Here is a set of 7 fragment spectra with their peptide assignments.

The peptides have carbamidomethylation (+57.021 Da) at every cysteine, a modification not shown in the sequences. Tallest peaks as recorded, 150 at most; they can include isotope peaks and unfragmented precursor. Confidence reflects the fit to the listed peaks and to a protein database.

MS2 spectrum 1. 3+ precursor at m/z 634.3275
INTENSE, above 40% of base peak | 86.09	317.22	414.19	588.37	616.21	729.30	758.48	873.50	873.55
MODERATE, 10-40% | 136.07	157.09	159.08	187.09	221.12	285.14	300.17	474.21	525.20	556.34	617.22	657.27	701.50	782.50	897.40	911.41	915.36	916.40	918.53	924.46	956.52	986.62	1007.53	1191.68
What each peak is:
immonium Y	136.07
y3	317.22
y6	588.37
b4	616.21
b5	729.30
y8	758.48
y9	873.50
b6	915.36
Hits:
* YEYCIWIDGLSALLGK: fairly confident, 90%
Modifications: only the fixed ones; Calculated mass: 1899.9441 Da; Bond coverage: 7 of 15; Protein's organism: Homo sapiens; Residues whose order the peaks leave open: Y1-C4, G9-L10, S11-L13, L14-K16

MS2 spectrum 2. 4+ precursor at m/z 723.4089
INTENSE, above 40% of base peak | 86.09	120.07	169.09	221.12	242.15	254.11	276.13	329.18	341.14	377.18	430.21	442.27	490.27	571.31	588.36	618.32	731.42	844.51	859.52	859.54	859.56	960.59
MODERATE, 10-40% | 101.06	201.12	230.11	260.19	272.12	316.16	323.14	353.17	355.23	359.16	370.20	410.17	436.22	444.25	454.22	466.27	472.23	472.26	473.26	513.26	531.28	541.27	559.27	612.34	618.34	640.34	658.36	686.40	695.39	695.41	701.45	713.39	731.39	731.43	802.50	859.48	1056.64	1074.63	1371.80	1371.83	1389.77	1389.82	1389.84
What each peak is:
y2	260.19
internal SPS	272.12
internal LQL	355.23
internal SPSS	359.16
b3	377.18
internal PAFN	430.21
internal QLLS	442.27
internal TITQ	444.25
b4-H2O	472.26
b4	490.27
internal PSSSIV	571.31
y5	588.36
b5	618.32
y13²⁺	695.39
y6	701.45
b6-H2O	713.39
b6	731.42
y7	802.50
y8	859.52
y9	960.59
y10	1074.63
y13	1389.77
Hits:
* TFQLQLLSPSSSIVPAFNTGTITQVIK: fairly confident, 90%
Modifications: none; Calculated mass: 2889.5852 Da; Bond coverage: 12 of 26; Protein's organism: Homo sapiens; Residues whose order the peaks leave open: T1-Q3, L7-V14, P15-F17, T23-V25, I26-K27

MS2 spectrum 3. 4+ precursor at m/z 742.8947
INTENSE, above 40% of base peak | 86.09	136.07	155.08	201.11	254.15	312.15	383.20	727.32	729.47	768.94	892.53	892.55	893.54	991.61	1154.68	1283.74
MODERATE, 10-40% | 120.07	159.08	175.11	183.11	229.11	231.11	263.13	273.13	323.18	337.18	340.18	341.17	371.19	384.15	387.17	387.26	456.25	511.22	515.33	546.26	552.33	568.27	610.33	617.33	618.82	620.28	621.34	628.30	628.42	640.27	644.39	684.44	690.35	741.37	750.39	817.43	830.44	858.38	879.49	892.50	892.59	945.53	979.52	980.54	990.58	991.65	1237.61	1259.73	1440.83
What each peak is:
y4	515.33
y5	628.42
y6	729.47
y13²⁺	768.94
b9-H2O	858.38
y7	892.53
y8	991.61
y9	1154.68
y10	1283.74
Hits:
* EVTSDSGSIVVSGLTPGVEYVYTIQVLR: fairly confident, 90%
Modifications: none; Calculated mass: 2967.5441 Da; Bond coverage: 8 of 27; Protein's organism: Homo sapiens; Residues whose order the peaks leave open: E1-T15, P16-V18, Q25-R28

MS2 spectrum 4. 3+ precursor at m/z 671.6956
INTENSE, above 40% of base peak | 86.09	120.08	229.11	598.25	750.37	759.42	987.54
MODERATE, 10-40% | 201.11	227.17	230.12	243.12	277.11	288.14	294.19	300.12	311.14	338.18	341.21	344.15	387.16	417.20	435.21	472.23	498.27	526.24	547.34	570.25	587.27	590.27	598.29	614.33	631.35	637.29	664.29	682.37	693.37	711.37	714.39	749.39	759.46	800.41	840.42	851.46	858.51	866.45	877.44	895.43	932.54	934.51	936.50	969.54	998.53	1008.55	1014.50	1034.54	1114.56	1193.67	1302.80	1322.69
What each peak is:
b2	288.14
b3-H2O	417.20
b3	435.21
y5	547.34
y7	759.42
b7-H2O	895.43
y9-H2O	969.54
y9	987.54
Hits:
* TWFYITTIEVPDSSILK: fairly confident, 90%
Modifications: none; Calculated mass: 2012.0506 Da; Bond coverage: 5 of 16; Protein's organism: Homo sapiens; Residues whose order the peaks leave open: T1-W2, Y4-I8, E9-V10, P11-D12, S13-K17

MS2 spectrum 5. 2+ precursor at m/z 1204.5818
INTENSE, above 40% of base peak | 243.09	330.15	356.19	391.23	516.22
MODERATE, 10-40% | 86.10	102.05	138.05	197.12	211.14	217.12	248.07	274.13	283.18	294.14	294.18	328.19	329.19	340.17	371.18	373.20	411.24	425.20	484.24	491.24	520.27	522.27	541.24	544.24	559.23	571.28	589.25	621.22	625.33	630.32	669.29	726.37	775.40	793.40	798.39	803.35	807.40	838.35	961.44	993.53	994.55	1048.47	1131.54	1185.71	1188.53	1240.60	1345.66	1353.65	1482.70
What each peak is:
immonium L/I	86.10
y2	294.18
a3	328.19
b3	356.19
internal LCP	371.18
y3	391.23
b4	516.22
y4	520.27
y6-H2O	775.40
y6	793.40
y10	1240.60
y11	1353.65
y12	1482.70
Hits:
* (ac)-AELCPLAEELSCSICLEPFK: fairly confident, 90%
Modifications: acetylation on the N-terminus; Calculated mass: 2407.1110 Da; Bond coverage: 9 of 19; Protein's organism: Homo sapiens; Residues whose order the peaks leave open: A1-L3, P5-E8, S11-I14, C15-L16, F19-K20

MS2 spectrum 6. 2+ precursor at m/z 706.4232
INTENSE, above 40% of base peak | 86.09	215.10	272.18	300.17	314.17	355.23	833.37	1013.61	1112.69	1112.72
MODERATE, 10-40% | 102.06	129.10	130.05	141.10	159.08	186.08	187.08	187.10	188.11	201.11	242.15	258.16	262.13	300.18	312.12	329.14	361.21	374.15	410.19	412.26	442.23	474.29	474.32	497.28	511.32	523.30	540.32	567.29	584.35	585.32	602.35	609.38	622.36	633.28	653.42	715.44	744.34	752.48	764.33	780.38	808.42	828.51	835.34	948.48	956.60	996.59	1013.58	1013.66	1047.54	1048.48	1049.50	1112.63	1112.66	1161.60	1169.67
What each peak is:
y2	262.13
a2	272.18
b2	300.17
internal QLL	355.23
y3	361.21
y4	474.29
b5-NH3	567.29
y5-H2O	584.35
y5-NH3	585.32
y5	602.35
y6	715.44
y7	828.51
y8	956.60
y9	1013.61
y10	1112.66
Hits:
* LWVGQLLQLVDK: confident, 99%
Modifications: none; Calculated mass: 1410.8235 Da; Bond coverage: 9 of 11; Protein's organism: Homo sapiens; Residues whose order the peaks leave open: L1-W2, D11-K12

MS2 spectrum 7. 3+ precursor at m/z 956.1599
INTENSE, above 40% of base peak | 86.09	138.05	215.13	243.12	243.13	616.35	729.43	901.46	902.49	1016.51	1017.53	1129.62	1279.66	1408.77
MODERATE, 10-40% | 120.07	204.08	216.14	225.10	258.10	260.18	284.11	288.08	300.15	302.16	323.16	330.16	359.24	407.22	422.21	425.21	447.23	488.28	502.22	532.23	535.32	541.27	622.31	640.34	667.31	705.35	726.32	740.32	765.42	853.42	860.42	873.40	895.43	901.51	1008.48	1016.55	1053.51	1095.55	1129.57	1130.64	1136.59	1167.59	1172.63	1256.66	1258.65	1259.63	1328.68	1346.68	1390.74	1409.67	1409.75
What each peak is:
b2	243.13
internal DGD	288.08
y3	359.24
y4	488.28
y5	616.35
b12²⁺	640.34
y6	729.43
b8-H2O	853.42
b16-H2O²⁺	860.42
y8	901.46
b9	1008.48
y9	1016.51
b10	1095.55
y10	1129.57
y11	1258.65
b12	1279.66
b25²⁺	1346.68
Hits:
* ELISADLEHSLAELSELDGDIQEALR: fairly confident, 90%
Modifications: none; Calculated mass: 2865.4244 Da; Bond coverage: 13 of 25; Protein's organism: Homo sapiens; Residues whose order the peaks leave open: E1-L2, I3-H9, L11-A12, E13-S15, G19-D20, A24-L25

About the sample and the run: Organism: Homo sapiens. Digestion: trypsin. Recorded on TripleTOF 5600.